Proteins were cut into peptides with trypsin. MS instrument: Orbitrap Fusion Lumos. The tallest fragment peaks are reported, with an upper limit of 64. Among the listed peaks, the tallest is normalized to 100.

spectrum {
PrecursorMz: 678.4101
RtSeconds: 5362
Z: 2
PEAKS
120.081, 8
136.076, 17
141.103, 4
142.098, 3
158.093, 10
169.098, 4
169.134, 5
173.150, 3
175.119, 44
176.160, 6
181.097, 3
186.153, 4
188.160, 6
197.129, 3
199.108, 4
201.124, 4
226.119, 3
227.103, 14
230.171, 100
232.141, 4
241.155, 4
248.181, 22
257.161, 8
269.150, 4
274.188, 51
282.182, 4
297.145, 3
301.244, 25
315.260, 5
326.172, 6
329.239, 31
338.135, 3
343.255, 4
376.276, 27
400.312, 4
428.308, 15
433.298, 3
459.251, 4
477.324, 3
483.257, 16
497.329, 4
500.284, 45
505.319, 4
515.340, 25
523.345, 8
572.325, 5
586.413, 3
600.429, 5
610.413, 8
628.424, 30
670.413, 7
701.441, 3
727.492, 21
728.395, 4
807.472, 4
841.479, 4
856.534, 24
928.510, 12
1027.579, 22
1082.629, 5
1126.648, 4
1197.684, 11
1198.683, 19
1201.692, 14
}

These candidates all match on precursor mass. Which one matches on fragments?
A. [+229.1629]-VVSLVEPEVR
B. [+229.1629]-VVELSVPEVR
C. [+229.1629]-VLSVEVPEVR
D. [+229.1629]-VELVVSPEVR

[+229.1629]-VVSLVEPEVR, listed as A. Per candidate, the matched b and y ions number 14 for A, 9 for B, 9 for C and 7 for D.

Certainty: confident, 99%
What each peak is:
175.119,y(1)
274.188,y(2)
500.284,y(4)
728.395,y(6)
841.479,y(7)
928.510,y(8)
1027.579,y(9)
329.239,b(1)
428.308,b(2)
515.340,b(3)
628.424,b(4)
727.492,b(5)
856.534,b(6)
1082.629,b(8)
158.093,y(1)-NH3
257.161,y(2)-NH3
483.257,y(4)-NH3
497.329,b(3)-H2O
610.413,b(4)-H2O
301.244,a(1)
400.312,a(2)
600.429,a(4)
199.108,EP-CO internal
201.124,SL internal
227.103,EP internal
326.172,VEP internal
230.171,whole tag